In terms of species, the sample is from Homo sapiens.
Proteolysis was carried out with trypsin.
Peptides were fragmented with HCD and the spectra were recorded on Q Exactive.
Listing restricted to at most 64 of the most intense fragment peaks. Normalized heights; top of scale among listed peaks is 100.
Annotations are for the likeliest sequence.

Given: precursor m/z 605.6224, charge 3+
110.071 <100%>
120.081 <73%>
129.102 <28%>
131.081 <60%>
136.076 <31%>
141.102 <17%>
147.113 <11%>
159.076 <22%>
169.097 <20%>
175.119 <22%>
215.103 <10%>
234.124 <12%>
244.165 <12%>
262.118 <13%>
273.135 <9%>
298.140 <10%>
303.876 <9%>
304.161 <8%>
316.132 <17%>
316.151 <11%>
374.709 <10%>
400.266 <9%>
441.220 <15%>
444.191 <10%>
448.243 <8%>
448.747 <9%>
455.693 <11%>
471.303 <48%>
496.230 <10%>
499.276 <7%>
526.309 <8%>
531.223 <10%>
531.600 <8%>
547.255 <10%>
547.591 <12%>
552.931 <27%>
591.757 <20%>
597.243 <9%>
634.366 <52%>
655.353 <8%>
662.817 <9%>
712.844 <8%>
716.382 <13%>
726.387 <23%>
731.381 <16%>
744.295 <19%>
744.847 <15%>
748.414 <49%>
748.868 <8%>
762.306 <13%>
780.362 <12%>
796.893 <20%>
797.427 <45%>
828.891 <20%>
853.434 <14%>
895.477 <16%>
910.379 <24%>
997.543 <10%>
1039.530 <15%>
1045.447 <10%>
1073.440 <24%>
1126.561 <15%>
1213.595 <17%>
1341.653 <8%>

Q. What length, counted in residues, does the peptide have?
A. It contains 17 residues.

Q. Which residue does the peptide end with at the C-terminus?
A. K, that is, lysine.

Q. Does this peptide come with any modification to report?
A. Yes, it has oxidation on M5.

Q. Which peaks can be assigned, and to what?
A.
147.113: y1 +K
244.165: y2 +P
400.266: y3 +R
471.303: y4 +A
634.366: y5 +Y
748.414: y6 +N
374.709: y6^2
895.477: y7 +F
448.243: y7^2
1039.530: y9 +GS
1126.561: y10 +S
1213.595: y11 +S
1341.653: y12 +Q
744.847: y13^2 +M(ox)
780.362: y14^2 +A
828.891: y15^2 +P
552.931: y15^3
159.076: b2 +SA
129.102: y1-H2O
731.381: y6-NH3
662.817: y12-NH3^2
712.844: y13-CH4SO^2
796.893: y15-CH4SO^2
131.081: a2
141.102: int AP-CO
169.097: int AP
234.124: int FN-CO
262.118: int FN
316.132: int PAM(ox)
444.191: int PAM(ox)Q
531.223: int PAM(ox)QS
120.081: immonium F
136.076: immonium Y
448.747: y7^2 iso1

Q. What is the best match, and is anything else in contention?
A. SAPAM(ox)QSSGSFNYARPK (0.99)